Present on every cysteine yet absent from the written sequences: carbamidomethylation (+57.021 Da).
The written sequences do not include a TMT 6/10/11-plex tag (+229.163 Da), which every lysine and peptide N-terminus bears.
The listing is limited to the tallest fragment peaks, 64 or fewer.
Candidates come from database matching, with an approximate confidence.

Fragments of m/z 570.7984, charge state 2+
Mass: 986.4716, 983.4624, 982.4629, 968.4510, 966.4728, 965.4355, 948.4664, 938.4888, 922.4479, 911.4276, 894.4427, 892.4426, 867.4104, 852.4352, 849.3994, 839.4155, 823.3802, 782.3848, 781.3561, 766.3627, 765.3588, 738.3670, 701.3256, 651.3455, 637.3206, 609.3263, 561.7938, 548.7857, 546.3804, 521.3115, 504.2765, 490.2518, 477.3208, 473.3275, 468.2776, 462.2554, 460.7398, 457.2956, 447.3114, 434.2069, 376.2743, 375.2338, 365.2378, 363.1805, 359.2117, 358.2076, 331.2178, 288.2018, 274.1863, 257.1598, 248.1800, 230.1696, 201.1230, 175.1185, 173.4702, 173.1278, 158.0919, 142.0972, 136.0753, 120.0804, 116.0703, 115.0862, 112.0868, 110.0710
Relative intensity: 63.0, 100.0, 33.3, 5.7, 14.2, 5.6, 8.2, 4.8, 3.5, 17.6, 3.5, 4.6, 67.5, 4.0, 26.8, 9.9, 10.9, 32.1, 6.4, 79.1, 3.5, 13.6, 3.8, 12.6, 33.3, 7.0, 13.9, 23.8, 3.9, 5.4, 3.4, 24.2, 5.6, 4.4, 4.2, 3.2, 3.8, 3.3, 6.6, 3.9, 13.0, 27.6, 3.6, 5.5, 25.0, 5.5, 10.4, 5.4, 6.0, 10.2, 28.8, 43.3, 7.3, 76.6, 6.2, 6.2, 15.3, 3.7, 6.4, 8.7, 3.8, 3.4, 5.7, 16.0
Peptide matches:
- EMFETVR, 99%
Formula: C47[13C]4H82N11[15N]O15S
Calculated monoisotopic mass: 1139.5848 Da
Precursor error: -2.2 ppm
Bonds covered: 6 of 6
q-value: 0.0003
Protein match: Heterokaryon incompatibility protein HET-C-like protein (CTHT_0006940, G0RYJ7)
Location: 543-549
Observed mass: 1139.582 Da
Identified fragments: 175.12 y1; 274.19 y2; 375.23 y3; 504.28 y4; 651.35 y5; 782.38 y6; 359.21 b1; 490.25 b2; 637.32 b3; 766.36 b4; 867.41 b5; 966.47 b6; 158.09 y1-NH3; 257.16 y2-NH3; 358.21 y3-NH3; 765.36 y6-NH3; 849.40 b5-H2O; 948.47 b6-H2O; 331.22 a1; 462.26 a2; 609.33 a3; 738.37 a4; 839.42 a5; 938.49 a6; 561.79 p-H2O^2; 173.13 TV-CO internal; 201.12 TV internal; 112.09 R-NH3 immonium; 120.08 F immonium; 230.17 cleaved tag

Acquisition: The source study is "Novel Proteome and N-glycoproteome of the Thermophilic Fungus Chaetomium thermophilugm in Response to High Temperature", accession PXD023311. Sample: Thermochaetoides thermophila. Proteolysis: trypsin. Fragmentation was carried out by HCD, with Q Exactive Plus as the instrument.